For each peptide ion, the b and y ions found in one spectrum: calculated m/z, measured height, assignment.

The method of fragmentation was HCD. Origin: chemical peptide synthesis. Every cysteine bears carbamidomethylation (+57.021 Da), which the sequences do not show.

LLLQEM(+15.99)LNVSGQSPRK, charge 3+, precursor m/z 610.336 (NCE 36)
147.1128=11 <y1>
227.1754=59 <b2>
336.6930=3 <y6(2+)>
340.2595=5 <b3>
380.2090=5 <y7(2+)>
400.2667=17 <y3>
429.7432=2 <y8(2+)>
468.3181=2 <b4>
486.7647=6 <y9(2+)>
487.2987=22 <y4>
543.3067=5 <y10(2+)>
615.3573=8 <y5>
616.8244=3 <y11(2+)>
672.3787=43 <y6>
681.3457=8 <y12(2+)>
744.3961=2 <b6>
745.3750=8 <y13(2+)>
759.4108=100 <y7>
801.9171=2 <y14(2+)>
858.4792=29 <y8>
972.5221=34 <y9>
1085.6062=17 <y10>
1232.6416=3 <y11>
1361.6842=3 <y12>

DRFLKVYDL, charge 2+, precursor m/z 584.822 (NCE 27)
132.1019=7 <y1>
247.1288=27 <y2>
272.1353=5 <b2>
330.6950=1 <b5(2+)>
380.2292=15 <b6(2+)>
410.1922=22 <y3>
419.2037=3 <b3>
461.7609=42 <b7(2+)>
509.2606=3 <y4>
519.2744=100 <b8(2+)>
527.3082=52 <y8(2+)>
532.2878=29 <b4>
637.3555=6 <y5>
660.3828=53 <b5>
750.4396=2 <y6>
759.4512=55 <b6>
897.5081=3 <y7>
922.5145=19 <b7>
1037.5415=3 <b8>

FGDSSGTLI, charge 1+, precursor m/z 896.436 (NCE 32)
205.0972=37 <b2>
245.1860=31 <y2>
320.1241=100 <b3>
407.1561=44 <b4>
494.1881=14 <b5>
551.2096=14 <b6>
652.2573=36 <b7>
765.3414=12 <b8>

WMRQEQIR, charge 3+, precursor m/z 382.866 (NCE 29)
175.1190=11 <y1>
288.2030=3 <y2>
415.2356=12 <y6(2+)>
416.2616=6 <y3>
480.7558=100 <y7(2+)>
545.3042=2 <y4>

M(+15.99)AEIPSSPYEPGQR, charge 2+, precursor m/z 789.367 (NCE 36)
175.1190=4 <y1>
219.0798=62 <b2>
303.1775=1 <y2>
348.1224=75 <b3>
423.7089=2 <y7(2+)>
457.2518=39 <y4>
461.2065=4 <b4>
467.2249=1 <y8(2+)>
559.2673=1 <y10(2+)>
586.2944=2 <y5>
732.3232=1 <b7>
749.3577=2 <y6>
829.3760=2 <b8>
846.4105=16 <y7>
933.4424=5 <y8>
1020.4745=8 <y9>
1117.5272=100 <y10>
1230.6113=7 <y11>
1359.6539=3 <y12>
1430.6910=1 <y13>

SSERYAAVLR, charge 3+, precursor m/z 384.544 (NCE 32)
175.0713=10 <b2>
175.1190=62 <y1>
288.2030=31 <y2>
387.2714=33 <y3>
424.7587=23 <y7(2+)>
458.3085=42 <y4>
460.2150=10 <b4>
489.2800=72 <y8(2+)>
529.3456=12 <y5>
532.7960=100 <y9(2+)>
623.2784=8 <b5>
692.4090=13 <y6>
694.3155=9 <b6>
765.3526=6 <b7>